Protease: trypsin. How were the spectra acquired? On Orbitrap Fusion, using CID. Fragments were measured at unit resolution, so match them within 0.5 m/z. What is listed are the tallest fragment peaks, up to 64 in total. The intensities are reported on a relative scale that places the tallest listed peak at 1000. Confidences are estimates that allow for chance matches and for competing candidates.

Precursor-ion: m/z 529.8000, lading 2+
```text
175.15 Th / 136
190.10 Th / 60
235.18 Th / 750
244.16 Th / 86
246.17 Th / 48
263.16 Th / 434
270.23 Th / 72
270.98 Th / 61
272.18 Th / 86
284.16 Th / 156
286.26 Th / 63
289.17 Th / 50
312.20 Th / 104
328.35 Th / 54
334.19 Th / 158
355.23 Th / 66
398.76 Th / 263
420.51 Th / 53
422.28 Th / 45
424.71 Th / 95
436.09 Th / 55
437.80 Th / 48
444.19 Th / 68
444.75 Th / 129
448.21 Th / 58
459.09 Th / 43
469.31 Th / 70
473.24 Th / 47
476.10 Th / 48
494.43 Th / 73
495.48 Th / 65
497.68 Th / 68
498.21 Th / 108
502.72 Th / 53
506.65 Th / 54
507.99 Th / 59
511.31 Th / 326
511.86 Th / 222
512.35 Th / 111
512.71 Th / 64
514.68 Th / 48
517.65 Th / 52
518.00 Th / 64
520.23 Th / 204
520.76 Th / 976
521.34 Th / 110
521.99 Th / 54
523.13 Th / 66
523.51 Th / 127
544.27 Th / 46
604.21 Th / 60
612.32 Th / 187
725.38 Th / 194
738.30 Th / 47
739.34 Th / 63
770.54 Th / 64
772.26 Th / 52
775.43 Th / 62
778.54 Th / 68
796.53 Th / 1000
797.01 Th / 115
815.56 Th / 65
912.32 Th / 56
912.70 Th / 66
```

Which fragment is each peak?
{"284.16": "y2+", "498.21": "y4+", "612.32": "y5+", "725.38": "y6+", "796.53": "y7+", "398.76": "y7++", "263.16": "b2+", "334.19": "b3+", "775.43": "b7+", "778.54": "y7-H2O+", "544.27": "b5-NH3+", "235.18": "a2+", "520.76": "precursor-H2O++"}

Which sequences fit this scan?
* YVALNTLHK [almost certain, 99%]

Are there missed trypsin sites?
There are none.